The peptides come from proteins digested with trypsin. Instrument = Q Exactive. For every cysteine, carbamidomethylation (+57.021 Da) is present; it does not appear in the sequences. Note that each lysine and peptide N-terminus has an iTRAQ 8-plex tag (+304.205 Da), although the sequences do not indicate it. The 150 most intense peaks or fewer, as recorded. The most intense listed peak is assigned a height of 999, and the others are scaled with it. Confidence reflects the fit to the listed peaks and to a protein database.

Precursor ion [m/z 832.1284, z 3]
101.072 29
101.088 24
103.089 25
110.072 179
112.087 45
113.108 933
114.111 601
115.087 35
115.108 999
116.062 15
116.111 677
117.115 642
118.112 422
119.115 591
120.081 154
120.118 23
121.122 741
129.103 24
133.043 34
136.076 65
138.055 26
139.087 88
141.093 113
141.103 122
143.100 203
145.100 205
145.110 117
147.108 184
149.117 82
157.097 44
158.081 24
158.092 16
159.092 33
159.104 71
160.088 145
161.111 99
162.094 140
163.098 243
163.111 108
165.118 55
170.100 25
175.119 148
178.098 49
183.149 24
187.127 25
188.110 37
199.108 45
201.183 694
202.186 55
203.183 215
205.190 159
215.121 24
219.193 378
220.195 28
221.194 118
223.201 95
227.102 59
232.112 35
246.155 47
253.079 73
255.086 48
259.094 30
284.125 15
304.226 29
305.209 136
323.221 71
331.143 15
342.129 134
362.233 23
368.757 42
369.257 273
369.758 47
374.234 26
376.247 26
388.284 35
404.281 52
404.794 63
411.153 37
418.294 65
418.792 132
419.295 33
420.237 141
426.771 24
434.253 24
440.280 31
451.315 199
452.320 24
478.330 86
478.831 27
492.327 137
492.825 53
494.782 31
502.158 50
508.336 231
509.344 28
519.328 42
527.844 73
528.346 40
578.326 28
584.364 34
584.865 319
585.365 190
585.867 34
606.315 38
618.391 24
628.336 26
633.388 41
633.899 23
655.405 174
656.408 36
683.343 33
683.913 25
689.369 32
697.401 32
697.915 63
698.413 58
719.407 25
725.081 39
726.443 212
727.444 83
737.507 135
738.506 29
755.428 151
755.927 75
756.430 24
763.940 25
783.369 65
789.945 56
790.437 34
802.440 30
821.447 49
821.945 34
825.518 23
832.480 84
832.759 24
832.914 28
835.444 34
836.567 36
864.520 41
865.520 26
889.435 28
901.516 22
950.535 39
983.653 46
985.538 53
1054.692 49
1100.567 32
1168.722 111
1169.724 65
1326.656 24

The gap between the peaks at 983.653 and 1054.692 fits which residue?
Observed difference: 71.039. Matching residue: alanine (A). Residue mass: 71.037.

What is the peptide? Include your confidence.
KVFANPEDCVAFGK (0.99)

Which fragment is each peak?
451.315 y1+, 508.336 y2+, 655.405 y3+, 726.443 y4+, 825.518 y5+, 985.538 y6+, 1100.567 y7+, 1326.656 y9+, 737.507 b1+, 369.257 b1++, 836.567 b2+, 418.792 b2++, 983.653 b3+, 492.327 b3++, 1054.692 b4+, 527.844 b4++, 1168.722 b5+, 584.865 b5++, 633.388 b6++, 697.915 b7++, 755.428 b8++, 835.444 b9++, 246.155 y2-NH3++, 519.328 b4-NH3++, 331.143 int. CVA, 342.129 int. PED, 502.158 int. PEDC, 133.043 imm(C(cam)), 305.209 whole tag, 113.108 tag reporter, 114.111 tag reporter, 115.108 tag reporter, 116.111 tag reporter, 117.115 tag reporter, 118.112 tag reporter, 119.115 tag reporter, 120.118 tag reporter, 121.122 tag reporter, 369.758 b1++ 13C, 419.295 b2++ 13C, 452.320 y1+ 13C, 492.825 b3++ 13C, 509.344 y2+ 13C, 528.346 b4++ 13C, 585.365 b5++ 13C, 585.867 b5++ 13C2, 656.408 y3+ 13C, 698.413 b7++ 13C, 727.444 y4+ 13C, 738.506 b1+ 13C, 755.927 b8++ 13C, 756.430 b8++ 13C2, 1169.724 b5+ 13C

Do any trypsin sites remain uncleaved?
missed=1; after K1.

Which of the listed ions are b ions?
b1, b2, b3, b4, b5, b6, b7, b8 and b9.

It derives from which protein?
Microsomal glutathione S-transferase 1 (MGST1, P10620), residues 42 to 55.